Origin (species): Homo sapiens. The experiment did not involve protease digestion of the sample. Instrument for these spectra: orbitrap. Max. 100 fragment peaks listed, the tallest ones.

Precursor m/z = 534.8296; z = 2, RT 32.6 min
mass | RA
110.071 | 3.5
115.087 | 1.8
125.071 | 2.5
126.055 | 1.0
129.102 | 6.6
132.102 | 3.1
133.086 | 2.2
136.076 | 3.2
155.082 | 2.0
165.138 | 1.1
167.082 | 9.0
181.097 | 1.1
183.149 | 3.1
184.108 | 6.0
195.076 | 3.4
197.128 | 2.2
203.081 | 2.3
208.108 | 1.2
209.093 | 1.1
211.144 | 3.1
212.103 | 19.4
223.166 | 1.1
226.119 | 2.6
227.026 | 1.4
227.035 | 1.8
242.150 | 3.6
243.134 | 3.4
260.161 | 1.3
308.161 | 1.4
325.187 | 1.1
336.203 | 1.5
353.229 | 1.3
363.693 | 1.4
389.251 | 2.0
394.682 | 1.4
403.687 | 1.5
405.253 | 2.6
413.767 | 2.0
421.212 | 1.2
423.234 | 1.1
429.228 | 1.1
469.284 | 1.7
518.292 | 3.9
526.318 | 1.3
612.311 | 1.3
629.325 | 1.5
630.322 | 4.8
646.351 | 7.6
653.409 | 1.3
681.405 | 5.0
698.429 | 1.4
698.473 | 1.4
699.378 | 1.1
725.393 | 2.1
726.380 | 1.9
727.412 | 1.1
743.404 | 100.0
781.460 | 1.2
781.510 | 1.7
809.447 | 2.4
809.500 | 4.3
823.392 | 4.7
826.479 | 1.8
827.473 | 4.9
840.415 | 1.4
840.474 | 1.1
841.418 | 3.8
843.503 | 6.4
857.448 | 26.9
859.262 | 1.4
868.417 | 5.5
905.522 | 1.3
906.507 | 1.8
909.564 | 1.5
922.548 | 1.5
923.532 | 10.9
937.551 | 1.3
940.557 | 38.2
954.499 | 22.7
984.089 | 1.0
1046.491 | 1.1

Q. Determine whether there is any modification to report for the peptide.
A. The answer is no.

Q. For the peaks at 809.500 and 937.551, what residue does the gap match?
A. The peaks are 128.051 apart, matching glutamine (Q) with residue mass 128.059.

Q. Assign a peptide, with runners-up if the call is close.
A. KPVRLSQQL
Match probability: 99%

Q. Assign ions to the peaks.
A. 132.102 is y1; 242.150 is y2-H2O; 243.134 is y2-NH3; 260.161 is y2; 405.253 is b7^2; 469.284 is b8^2; 526.318 is parent-NH3^2; 727.412 is y6-NH3; 781.510 is a7; 809.500 is b7; 826.479 is y7-NH3; 843.503 is y7; 909.564 is a8; 922.548 is y8-H2O; 923.532 is y8-NH3; 937.551 is b8; 940.557 is y8
Another precursor seems to contribute: IPNPQERTL [z=2] - 211.144 is b2; 325.187 is b3; 389.251 is y3; 518.292 is y4; 646.351 is y5; 743.404 is y6; 857.448 is y7; 954.499 is y8